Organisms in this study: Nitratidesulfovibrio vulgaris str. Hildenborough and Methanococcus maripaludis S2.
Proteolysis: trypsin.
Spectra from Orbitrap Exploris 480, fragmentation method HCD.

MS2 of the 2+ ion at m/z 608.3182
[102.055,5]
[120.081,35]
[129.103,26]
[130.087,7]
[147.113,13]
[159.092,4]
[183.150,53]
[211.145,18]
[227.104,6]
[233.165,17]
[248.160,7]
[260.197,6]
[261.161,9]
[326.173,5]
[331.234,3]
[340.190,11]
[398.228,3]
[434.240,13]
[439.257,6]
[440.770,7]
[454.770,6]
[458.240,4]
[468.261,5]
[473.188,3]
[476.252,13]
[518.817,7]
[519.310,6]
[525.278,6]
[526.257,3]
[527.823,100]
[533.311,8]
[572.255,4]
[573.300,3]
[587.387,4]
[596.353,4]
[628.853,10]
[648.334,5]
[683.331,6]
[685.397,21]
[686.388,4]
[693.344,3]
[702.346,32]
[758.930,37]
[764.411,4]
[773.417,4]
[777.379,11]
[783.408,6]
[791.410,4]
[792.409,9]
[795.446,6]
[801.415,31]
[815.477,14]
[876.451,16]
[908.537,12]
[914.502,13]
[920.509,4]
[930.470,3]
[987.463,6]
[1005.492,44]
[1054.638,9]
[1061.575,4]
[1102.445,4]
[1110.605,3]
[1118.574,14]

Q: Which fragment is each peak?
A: 147.113 (y1 +K), 248.160 (y2 +T), 434.240 (y3 +W), 533.311 (y4 +V), 648.334 (y5 +D), 777.379 (y6 +E), 876.451 (y7 +V), 1005.492 (y8 +E), 1118.574 (y9 +I), 211.145 (b2 +PI), 340.190 (b3 +E), 439.257 (b4 +V), 683.331 (b6 +ED), 129.103 (y1-H2O), 130.087 (y1-NH3), 183.150 (a2), 473.188 (internal-EVED), 102.055 (E immonium), 159.092 (W immonium)

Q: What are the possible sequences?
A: PIEVEDVWTK, probability 0.99

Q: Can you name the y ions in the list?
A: y1, y2, y3, y4, y5, y6, y7, y8 and y9.